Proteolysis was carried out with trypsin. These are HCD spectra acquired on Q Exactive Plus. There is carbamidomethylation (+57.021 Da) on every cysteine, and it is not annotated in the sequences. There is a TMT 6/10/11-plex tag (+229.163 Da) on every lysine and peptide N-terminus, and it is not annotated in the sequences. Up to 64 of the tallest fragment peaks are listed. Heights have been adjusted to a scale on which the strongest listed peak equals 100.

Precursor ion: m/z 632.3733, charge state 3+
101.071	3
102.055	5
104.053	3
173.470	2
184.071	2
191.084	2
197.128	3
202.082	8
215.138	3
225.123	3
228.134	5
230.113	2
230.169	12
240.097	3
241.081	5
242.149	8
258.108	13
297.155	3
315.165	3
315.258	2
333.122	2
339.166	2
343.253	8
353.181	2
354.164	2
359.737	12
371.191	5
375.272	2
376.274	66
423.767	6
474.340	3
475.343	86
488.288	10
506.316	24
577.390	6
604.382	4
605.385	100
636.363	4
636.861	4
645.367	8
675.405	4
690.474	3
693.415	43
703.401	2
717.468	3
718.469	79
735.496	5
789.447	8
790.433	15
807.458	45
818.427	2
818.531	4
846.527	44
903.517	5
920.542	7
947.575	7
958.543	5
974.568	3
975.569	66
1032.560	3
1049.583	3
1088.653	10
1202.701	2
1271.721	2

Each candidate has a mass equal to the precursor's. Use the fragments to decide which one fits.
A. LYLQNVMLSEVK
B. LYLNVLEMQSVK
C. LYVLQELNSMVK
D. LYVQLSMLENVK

Option C: LYVLQELNSMVK.

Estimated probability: 0.99
Ions assigned: 605.385 [b3], 475.343 [y2], 718.469 [b4], 376.274 [y1], 975.569 [b6], 807.458 [y5], 846.527 [b5], 693.415 [y4], 506.316 [b2], 790.433 [y5-NH3], 258.108 [int QE], 230.169 [cleaved tag], 1088.653 [b7], 789.447 [y5-H2O], 202.082 [int NS], 343.253 [b1], 242.149 [int LQ], 947.575 [a6], 920.542 [y6], 577.390 [a3], 903.517 [y6-NH3], 102.055 [Imm-E], 371.191 [int LQE], 958.543 [b6-NH3], 228.134 [int LN], 818.531 [a5], 636.861 [y9-H2O^2], 675.405 [y4-H2O], 104.053 [Imm-M], 690.474 [a4], 1032.560 [y7-NH3], 297.155 [int LNS-H2O], 101.071 [Imm-Q], 1049.583 [y7], 315.165 [int LNS], 240.097 [int QE-H2O], 333.122 [int NSM], 1271.721 [b9-H2O], 353.181 [int LQE-H2O], 315.258 [a1], 184.071 [int NS-H2O], 230.113 [int QE-CO], 1202.701 [b8]